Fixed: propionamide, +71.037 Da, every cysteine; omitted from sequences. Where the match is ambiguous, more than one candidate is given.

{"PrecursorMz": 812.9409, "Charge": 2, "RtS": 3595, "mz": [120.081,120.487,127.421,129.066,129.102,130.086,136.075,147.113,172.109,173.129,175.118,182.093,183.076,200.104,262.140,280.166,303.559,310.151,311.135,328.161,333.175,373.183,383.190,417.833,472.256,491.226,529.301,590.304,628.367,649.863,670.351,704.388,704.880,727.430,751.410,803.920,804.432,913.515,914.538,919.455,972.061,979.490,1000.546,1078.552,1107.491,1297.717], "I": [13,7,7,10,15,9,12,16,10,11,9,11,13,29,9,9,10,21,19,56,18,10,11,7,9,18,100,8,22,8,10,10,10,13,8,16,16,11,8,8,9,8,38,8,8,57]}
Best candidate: QAQPTVSWVVPVADK (prob. 99%)
Calculated mass: 1623.8621 Da; Backbone bonds with an ion: 10 of 14; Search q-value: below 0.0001; Protein match: Epidermal growth factor receptor substrate 15-like 1 (EPS15L1, A0A3Q1MMI6); Residues: 344-358; Protein's organism: Bos taurus
Identified fragments: 147.113 = y1 | 262.140 = y2 | 333.175 = y3 | 529.301 = y5 | 628.367 = y6 | 727.430 = y7 | 913.515 = y8 | 1000.546 = y9 | 1297.717 = y12 | 200.104 = b2 | 328.161 = b3 | 129.102 = y1-H2O | 130.086 = y1-NH3 | 704.388 = y13-H2O++ | 704.880 = y13-NH3++ | 182.093 = b2-H2O | 183.076 = b2-NH3 | 310.151 = b3-H2O | 311.135 = b3-NH3 | 979.490 = b9-H2O | 172.109 = a2 | 804.432 = prec-NH3++ | 383.190 = int PVAD | 472.256 = int VSWV

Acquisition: Sample organism: Bos taurus. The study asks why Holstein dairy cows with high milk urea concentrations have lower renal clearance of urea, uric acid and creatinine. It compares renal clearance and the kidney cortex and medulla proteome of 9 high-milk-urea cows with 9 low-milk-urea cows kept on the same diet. Sample conditions: strain: German Holstein; material: kidney cortex and medulla; medium: total mixed ration, 15% crude protein. The proteins underwent trypsin digestion. Which instrument? Q Exactive HF.